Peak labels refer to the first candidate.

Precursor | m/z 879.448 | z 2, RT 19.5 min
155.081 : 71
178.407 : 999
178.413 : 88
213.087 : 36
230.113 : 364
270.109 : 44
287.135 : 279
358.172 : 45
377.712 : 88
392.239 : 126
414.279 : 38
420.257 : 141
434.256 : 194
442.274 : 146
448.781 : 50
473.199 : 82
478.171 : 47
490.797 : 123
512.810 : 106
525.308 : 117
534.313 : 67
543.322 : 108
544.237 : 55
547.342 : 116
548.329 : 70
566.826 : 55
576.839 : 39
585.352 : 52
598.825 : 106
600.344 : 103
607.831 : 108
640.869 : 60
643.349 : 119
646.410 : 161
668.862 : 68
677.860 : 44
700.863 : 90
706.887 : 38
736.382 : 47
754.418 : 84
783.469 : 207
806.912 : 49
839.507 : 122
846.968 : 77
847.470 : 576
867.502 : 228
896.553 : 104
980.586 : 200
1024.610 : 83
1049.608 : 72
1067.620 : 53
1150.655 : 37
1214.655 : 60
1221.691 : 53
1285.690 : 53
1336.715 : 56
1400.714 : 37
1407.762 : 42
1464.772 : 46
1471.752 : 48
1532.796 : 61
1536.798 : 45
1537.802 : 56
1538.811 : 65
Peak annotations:
m/z 478.171: y4
m/z 434.256: b1 +[TMTpro]-E
m/z 547.342: b2 +I
m/z 646.410: b3 +V
m/z 783.469: b4 +H
m/z 896.553: b5 +I
m/z 1024.610: b6 +Q
m/z 512.810: b6++
m/z 548.329: b7++ +A
m/z 576.839: b8++ +G
m/z 640.869: b9++ +Q
Peptide call: [TMTpro]-EIVHIQAGQC[Carbamidomethyl]GNQ
Conf.: low, 50%
Competing matches: [TMTpro]-EIVHLQAGQC[Carbamidomethyl]GNQ (low, 50%)

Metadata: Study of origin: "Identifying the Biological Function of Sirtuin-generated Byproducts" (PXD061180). Taxon: Homo sapiens. Recorded for this sample: strain: HCT116; material: cell lysate; extract: soluble fraction after 48-58 °C heat gradient; multiplexed treatments: water control, O-acetyl-ADP-ribose, ADP-ribose, nicotinamide, NAD, AMP (1 mM each). The peptides come from proteins digested with trypsin. Data were collected with HCD fragmentation on Orbitrap Fusion Lumos.